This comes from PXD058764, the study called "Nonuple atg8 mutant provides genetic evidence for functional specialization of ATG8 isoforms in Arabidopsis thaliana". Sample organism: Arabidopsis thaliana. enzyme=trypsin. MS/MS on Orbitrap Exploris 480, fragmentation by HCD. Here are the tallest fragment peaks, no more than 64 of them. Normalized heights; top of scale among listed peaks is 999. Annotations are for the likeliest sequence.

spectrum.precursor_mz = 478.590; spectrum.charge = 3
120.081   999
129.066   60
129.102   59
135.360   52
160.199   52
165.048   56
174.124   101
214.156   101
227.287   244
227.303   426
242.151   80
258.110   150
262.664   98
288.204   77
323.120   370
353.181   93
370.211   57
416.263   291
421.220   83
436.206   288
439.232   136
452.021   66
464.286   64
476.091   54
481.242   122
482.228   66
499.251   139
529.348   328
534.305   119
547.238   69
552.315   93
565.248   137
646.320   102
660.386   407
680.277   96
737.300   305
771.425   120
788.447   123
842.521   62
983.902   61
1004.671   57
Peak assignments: 120.081 F immonium; 214.156 a2; 242.151 b2; 258.110 internal QE; 288.204 y2; 353.181 b3-NH3; 370.211 b3; 416.263 y3; 481.242 b4-H2O; 482.228 b4-NH3; 499.251 b4; 529.348 y4; 646.320 b5; 660.386 y5; 771.425 y6-NH3; 788.447 y6
Shortlist:
1) QIQEFQMIQIR (confident, 99%)
Molecular formula: C63H104N18O18S | Monoisotopic mass: 1432.7497 Da | Intensity explained: 50% | Order not shown by the fragments: Q1-I2, I10-R11